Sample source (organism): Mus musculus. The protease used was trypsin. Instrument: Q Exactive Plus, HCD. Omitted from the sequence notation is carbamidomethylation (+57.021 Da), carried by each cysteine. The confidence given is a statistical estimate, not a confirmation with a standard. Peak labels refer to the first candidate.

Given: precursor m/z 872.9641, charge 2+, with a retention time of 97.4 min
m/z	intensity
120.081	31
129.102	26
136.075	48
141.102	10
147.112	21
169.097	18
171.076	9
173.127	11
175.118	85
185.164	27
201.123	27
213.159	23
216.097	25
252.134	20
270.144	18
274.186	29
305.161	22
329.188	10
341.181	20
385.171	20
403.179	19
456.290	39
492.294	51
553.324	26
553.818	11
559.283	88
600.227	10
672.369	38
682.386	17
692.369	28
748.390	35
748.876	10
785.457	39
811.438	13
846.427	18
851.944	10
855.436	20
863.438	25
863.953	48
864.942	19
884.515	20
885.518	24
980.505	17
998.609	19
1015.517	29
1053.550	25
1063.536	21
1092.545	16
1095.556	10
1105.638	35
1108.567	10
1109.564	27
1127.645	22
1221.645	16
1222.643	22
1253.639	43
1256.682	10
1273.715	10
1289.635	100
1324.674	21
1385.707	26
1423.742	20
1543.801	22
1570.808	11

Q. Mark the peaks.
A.
1289.64  y11
175.12  y1
492.29  y4
863.95  prec-H2O 2+
1253.64  b11
456.29  b4
120.08  imm. F
692.37  y6
185.16  a2
1053.55  b9
213.16  b2
305.16  y2-NH3
1063.54  y9
1324.67  b12
1423.74  b13
682.39  b6
811.44  b7
1570.81  b14

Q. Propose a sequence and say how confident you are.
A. VLSRPEELEAEAVFR
ID confidence: near certain
Also possible: nothing close